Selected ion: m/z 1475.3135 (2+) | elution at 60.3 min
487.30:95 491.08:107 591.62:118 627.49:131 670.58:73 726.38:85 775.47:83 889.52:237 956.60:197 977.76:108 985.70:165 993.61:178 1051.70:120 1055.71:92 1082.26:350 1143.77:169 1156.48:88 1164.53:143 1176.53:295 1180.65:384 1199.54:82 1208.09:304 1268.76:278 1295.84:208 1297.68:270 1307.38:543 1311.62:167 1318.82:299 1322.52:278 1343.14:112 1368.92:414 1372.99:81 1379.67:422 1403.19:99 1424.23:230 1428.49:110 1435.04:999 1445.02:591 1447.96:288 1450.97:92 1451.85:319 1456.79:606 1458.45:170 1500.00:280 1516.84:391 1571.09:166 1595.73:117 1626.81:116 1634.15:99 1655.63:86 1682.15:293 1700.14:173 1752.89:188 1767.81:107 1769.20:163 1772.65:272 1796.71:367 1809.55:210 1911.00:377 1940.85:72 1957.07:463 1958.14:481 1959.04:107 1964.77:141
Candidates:
* GHAAPILYAVWAEAGFLPEAELLNLRK (probable, 90%)
Modified residues: none
Calculated mass: 2948.5912 Da
Error: +7.2 ppm
Intensity explained: 25%
Species: Rattus norvegicus
Ion assignments: y8 (956.60), y11 (1295.84), y13 (1500.00), y14 (1571.09), y15 (1700.14), y17 (1957.07), y23^2+ (1307.38), y24^2+ (1343.14), b10 (993.61), b13 (1379.67), b14 (1450.97), b17 (1767.81), y16-18 (1752.89), a16 (1626.81), y17 13C (1958.14)

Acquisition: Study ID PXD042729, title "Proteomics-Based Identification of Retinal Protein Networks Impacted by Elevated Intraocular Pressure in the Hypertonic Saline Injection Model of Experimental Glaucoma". Sample from Rattus norvegicus. Recorded for this sample: strain: Brown Norway; material: retina. Proteolytic enzyme: trypsin. MS instrument: LTQ Orbitrap Velos. Fragments were measured at unit resolution, so match them within 0.5 m/z.